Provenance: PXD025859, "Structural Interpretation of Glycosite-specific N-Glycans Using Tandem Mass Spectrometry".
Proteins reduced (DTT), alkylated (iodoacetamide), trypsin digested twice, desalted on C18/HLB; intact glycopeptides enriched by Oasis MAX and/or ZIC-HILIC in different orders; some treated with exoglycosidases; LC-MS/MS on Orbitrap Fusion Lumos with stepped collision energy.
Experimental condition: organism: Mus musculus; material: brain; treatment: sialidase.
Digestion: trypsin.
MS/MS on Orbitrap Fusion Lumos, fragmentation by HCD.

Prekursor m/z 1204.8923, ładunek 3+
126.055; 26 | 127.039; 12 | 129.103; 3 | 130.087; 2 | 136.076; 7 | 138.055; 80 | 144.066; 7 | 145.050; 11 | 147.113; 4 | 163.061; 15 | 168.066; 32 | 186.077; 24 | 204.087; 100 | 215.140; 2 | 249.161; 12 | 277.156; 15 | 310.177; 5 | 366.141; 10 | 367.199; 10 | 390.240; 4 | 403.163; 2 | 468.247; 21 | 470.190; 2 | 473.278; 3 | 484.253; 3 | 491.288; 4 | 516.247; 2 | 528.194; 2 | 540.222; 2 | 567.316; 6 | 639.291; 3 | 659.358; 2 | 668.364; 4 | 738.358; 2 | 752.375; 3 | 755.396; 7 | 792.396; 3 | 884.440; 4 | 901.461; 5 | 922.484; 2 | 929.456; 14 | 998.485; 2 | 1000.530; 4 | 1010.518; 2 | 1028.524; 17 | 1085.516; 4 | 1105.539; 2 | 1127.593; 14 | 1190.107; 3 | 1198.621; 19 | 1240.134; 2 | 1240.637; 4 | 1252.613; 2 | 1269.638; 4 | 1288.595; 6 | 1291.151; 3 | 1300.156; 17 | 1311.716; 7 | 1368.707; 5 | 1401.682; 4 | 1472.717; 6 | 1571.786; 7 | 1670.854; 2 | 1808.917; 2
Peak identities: nothing assigned
Likeliest peptide: none found